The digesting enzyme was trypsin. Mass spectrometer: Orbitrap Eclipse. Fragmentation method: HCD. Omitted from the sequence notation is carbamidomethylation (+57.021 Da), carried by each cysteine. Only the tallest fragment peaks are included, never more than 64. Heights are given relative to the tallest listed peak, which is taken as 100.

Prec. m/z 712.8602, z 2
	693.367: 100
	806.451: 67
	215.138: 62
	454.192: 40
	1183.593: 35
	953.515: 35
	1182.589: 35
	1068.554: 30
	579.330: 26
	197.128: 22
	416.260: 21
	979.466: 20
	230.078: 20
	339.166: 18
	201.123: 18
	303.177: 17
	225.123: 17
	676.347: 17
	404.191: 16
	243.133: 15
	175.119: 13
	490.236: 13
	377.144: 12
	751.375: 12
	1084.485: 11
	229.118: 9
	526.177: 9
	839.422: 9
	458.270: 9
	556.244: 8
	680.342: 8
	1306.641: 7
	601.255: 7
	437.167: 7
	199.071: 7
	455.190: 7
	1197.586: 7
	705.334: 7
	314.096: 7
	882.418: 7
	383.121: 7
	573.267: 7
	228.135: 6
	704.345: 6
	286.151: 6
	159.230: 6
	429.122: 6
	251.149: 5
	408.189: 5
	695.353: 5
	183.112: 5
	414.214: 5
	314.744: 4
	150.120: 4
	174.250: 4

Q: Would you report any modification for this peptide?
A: No modification to report.

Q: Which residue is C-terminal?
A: The residue is arginine (R).

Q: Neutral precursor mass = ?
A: The m/z less the proton mass (1.00728), all multiplied by 2, is 1423.706 Da.

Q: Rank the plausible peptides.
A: {"ELNDFINYLQR": "99%"}

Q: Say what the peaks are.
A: 175.119: y1, 215.138: a2, 225.123: b2-H2O, 228.135: int LN, 230.078: int ND, 243.133: b2, 286.151: y2-NH3, 303.177: y2, 339.166: b3-H2O, 377.144: int NDF, 416.260: y3, 454.192: b4-H2O, 601.255: b5-H2O, 676.347: y5-NH3, 693.367: y5, 704.345: p-NH3(2+), 806.451: y6, 953.515: y7, 1068.554: y8, 1182.589: y9, 1183.593: y9 M+1

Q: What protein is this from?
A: Protein disulfide-isomerase (Pdia3, Q91Z81), residues 472 to 482; the same sequence is also encoded elsewhere (other genes: 2).

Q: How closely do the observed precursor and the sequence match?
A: Calculated m/z 712.8621 implies an error of -2.6 ppm.

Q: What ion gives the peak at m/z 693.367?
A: mz=693.367; ion=y5; description=the last 5 residues (NYLQR), charge 1+